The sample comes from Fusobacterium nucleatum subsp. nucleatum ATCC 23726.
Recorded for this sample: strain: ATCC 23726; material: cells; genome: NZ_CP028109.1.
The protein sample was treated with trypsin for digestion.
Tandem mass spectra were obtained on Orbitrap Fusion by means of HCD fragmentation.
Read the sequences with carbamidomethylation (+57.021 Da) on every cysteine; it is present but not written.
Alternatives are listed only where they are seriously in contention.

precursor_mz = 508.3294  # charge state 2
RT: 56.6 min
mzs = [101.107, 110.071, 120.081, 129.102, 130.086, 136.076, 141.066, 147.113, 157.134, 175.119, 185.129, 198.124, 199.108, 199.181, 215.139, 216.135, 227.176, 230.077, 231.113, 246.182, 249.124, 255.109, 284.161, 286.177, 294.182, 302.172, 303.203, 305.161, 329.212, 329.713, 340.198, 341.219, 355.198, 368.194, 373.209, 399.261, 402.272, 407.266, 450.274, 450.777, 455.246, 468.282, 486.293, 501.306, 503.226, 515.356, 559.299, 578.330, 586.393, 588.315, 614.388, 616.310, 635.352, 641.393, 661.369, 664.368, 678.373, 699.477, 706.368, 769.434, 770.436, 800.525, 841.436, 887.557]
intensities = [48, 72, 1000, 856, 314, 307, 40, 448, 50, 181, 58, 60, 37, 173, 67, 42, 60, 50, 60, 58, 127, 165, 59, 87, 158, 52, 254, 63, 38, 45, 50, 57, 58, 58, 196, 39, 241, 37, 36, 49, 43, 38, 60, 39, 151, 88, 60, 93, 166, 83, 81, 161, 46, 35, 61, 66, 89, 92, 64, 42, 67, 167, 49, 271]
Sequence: KSTLAIVGVK - 99%
Mods: none
Theoretical neutral mass: 1014.6437 Da
Backbone bonds with an ion: 9 of 9
Protein match: Transcriptional regulator, DeoR family (lacR, D5RB96)
Observed mass: 1014.644 Da
Order not shown by the fragments: none
Explained peaks: 101.11 [a1+], 129.10 [y1-H2O+], 130.09 [y1-NH3+], 147.11 [y1+], 198.12 [b2-H2O+], 199.11 [b2-NH3+], 216.14 [b2+], 246.18 [y2+], 284.16 [int(STL-H2O)], 286.18 [y3-NH3+], 302.17 [int(STL)], 303.20 [y3+], 341.22 [int(AIVG)], 373.21 [int(STLA)], 399.26 [int(TLAI)], 402.27 [y4+], 501.31 [b5+], 515.36 [y5+], 586.39 [y6+], 614.39 [b6+], 699.48 [y7+], 800.53 [y8+], 887.56 [y9+]